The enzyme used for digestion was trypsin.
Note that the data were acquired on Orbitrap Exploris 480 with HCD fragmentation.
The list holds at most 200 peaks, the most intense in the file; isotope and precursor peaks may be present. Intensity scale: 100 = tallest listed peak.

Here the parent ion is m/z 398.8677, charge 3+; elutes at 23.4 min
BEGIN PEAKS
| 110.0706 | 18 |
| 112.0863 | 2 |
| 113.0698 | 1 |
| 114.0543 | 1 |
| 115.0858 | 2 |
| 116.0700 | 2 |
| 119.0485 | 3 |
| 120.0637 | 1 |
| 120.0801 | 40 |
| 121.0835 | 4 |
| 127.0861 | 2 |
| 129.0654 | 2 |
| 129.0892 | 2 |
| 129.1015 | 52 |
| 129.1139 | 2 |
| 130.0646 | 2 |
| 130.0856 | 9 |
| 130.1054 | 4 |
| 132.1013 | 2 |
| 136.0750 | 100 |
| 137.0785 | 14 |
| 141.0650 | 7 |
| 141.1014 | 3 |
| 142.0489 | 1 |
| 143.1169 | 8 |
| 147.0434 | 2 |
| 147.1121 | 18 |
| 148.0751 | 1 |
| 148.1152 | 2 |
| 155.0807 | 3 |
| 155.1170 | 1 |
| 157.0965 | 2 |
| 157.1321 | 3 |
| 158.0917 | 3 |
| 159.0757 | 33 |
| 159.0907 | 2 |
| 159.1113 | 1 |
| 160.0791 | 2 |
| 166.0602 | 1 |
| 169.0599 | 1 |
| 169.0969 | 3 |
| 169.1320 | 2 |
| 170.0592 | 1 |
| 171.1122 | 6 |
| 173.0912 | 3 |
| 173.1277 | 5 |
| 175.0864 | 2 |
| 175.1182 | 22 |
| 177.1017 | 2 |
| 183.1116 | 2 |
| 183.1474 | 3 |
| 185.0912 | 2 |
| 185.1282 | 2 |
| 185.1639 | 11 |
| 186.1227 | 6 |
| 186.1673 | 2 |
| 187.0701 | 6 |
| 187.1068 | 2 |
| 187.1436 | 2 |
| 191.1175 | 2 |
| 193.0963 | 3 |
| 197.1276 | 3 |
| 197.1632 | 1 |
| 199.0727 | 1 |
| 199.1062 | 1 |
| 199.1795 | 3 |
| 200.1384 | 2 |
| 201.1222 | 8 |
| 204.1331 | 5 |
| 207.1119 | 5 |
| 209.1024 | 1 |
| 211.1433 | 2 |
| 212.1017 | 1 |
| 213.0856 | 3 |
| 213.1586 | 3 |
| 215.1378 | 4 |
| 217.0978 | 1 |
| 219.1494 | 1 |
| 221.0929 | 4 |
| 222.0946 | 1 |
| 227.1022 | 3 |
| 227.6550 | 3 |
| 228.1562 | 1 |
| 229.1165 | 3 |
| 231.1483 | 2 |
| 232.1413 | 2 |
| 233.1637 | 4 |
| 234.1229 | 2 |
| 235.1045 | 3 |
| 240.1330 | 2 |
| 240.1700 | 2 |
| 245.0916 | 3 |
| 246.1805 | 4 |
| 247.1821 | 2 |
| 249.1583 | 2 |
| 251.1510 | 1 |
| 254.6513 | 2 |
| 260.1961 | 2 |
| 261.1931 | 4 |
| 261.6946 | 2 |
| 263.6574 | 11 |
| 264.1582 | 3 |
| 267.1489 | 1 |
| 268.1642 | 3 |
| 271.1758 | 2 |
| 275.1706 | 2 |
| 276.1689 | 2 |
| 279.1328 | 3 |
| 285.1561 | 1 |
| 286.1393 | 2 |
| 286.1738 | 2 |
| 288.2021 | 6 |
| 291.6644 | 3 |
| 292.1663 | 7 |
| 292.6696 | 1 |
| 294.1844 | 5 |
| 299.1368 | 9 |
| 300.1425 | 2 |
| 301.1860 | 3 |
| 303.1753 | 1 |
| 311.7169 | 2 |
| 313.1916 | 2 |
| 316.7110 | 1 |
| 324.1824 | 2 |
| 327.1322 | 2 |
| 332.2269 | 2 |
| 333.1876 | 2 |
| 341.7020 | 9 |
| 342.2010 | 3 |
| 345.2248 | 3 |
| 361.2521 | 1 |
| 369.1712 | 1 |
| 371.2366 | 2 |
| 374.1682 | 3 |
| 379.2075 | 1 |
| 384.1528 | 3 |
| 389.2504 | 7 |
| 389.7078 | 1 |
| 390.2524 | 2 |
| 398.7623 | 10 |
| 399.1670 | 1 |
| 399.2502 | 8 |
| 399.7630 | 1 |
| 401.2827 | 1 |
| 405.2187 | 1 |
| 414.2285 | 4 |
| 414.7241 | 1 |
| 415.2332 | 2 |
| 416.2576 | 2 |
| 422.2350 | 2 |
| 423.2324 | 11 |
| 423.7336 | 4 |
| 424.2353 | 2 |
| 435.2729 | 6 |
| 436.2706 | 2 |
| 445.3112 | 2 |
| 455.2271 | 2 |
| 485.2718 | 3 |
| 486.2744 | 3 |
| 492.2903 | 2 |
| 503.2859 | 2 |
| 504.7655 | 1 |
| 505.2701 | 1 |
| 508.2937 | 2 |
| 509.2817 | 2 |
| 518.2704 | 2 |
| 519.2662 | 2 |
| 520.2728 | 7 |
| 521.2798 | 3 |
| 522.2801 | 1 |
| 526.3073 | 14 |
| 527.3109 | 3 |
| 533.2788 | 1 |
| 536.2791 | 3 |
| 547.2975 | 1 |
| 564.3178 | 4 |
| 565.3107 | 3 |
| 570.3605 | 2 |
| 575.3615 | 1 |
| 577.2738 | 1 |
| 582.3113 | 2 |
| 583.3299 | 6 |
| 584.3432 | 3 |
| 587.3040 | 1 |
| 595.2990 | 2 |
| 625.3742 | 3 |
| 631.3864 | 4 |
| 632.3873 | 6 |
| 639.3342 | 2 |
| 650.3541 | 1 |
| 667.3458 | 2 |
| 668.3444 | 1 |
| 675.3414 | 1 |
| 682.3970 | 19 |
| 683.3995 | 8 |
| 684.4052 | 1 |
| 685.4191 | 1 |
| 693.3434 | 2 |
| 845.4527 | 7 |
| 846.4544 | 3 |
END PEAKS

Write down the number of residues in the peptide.
10 amino acid residues.

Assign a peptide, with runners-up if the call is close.
DAYYGVHTLR
Assignment confidence: 99%

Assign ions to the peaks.
* 136.08 = immonium Y
* 129.10 = GV-28 internal
* 159.08 = a(2)
* 175.12 = y(1)
* 682.40 = y(6)
* 110.07 = immonium H
* 137.08 = immonium Y isotope
* 526.31 = y(4)
* 423.23 = y(7)(2+)
* 263.66 = y(4)(2+)
* 341.70 = y(6)(2+)
* 299.14 = YY-28 internal
* 683.40 = y(6) isotope
* 845.45 = y(7)
* 389.25 = y(3)
* 187.07 = b(2)
* 288.20 = y(2)
* 186.12 = y(3)-18(2+)
* 207.11 = AY-28 internal
* 414.23 = y(7)-18(2+)
* 221.09 = YG internal
* 215.14 = TL internal
* 423.73 = y(7)(2+) isotope
* 342.20 = y(6)(2+) isotope
* 846.45 = y(7) isotope
* 197.13 = TL-18 internal
* 158.09 = y(1)-17
* 235.10 = AY internal
* 527.31 = y(4) isotope
* 625.37 = y(5)
* 384.15 = YYG internal
* 264.16 = y(4)(2+) isotope
* 193.10 = YG-28 internal
* 313.19 = y(5)(2+)
* 254.65 = y(4)-18(2+)
* 187.14 = TL-28 internal
* 300.14 = YY-28 internal isotope
* 371.24 = y(3)-18
* 509.28 = y(4)-17
* 390.25 = y(3) isotope
* 160.08 = a(2) isotope
* 157.10 = GV internal
* 327.13 = YY internal
* 112.09 = immonium R-17
* 508.29 = y(4)-18
* 271.18 = y(2)-17
* 129.11 = immonium R
* 333.19 = y(6)-17(2+)
* 424.24 = y(7)(2+) 2nd isotope
* 504.77 = y(8)(2+)
* 684.41 = y(6) 2nd isotope
* 414.72 = y(7)-17(2+)
* 505.27 = y(8)(2+) isotope
* 222.09 = YG internal isotope
* 169.06 = b(2)-18